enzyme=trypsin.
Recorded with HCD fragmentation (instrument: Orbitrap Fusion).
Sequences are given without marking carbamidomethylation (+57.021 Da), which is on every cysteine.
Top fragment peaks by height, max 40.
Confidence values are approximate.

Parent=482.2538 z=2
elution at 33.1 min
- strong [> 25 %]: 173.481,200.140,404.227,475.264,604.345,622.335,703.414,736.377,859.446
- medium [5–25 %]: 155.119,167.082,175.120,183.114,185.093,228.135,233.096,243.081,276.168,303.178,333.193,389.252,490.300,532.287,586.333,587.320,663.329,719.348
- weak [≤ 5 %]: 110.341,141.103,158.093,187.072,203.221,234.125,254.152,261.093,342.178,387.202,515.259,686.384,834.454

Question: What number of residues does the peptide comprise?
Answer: Length: 9 residues.

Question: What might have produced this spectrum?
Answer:
1. NINFATAGR (secure, 98%)

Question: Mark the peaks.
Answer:
175.120: y1
303.178: y3
404.227: y4
475.264: y5
622.335: y6
736.377: y7
228.135: b2
342.178: b3
158.093: y1-NH3
387.202: y4-NH3
719.348: y7-NH3
200.140: a2

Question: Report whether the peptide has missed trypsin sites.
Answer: None present.

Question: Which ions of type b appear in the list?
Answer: b2 and b3.

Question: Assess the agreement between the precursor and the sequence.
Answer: The expected m/z is 482.2540, making the error -0.3 ppm.